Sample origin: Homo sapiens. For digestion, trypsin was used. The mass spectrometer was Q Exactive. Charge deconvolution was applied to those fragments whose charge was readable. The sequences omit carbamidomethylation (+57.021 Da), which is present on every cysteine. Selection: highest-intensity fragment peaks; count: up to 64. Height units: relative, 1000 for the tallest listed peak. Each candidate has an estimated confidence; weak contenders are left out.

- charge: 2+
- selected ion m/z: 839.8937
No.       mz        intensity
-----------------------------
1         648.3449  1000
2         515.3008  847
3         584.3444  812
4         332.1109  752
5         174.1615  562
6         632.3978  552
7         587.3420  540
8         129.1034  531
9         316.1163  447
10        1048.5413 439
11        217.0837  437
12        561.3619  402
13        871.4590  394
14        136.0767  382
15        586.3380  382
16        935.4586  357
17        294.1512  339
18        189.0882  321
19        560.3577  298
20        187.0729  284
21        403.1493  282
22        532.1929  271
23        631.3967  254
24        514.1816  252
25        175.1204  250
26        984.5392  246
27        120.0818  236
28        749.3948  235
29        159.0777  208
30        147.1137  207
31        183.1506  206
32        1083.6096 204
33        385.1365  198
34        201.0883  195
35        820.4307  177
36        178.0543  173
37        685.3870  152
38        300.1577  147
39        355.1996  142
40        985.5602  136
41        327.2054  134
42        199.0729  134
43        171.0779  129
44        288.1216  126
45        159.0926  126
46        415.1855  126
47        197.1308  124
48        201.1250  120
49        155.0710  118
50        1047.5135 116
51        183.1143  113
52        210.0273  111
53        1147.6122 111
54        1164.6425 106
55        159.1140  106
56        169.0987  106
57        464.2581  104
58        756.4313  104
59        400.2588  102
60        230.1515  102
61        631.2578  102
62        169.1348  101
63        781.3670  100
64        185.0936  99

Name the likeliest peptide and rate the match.
SEDAEVLDATPSGIM[Oxidation]K
Conf.: secure, 99%
Also possible: none

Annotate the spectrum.
147.1137 → y1 +K
294.1512 → y2 +M[Oxidation]
464.2581 → y4 +GI
648.3449 → y6 +PS
749.3948 → y7 +T
820.4307 → y8 +A
935.4586 → y9 +D
1048.5413 → y10 +L
1147.6122 → y11 +V
217.0837 → b2 +SE
332.1109 → b3 +D
403.1493 → b4 +A
532.1929 → b5 +E
631.2578 → b6 +V
129.1034 → y1-H2O
230.1515 → y2-CH4SO
400.2588 → y4-CH4SO
584.3444 → y6-CH4SO
756.4313 → y8-CH4SO
871.4590 → y9-CH4SO
984.5392 → y10-CH4SO
1083.6096 → y11-CH4SO
199.0729 → b2-H2O
385.1365 → b4-H2O
514.1816 → b5-H2O
189.0882 → a2
288.1216 → internal DAT
300.1577 → internal AEV
316.1163 → internal EDA
355.1996 → internal PSGI
415.1855 → internal DAEV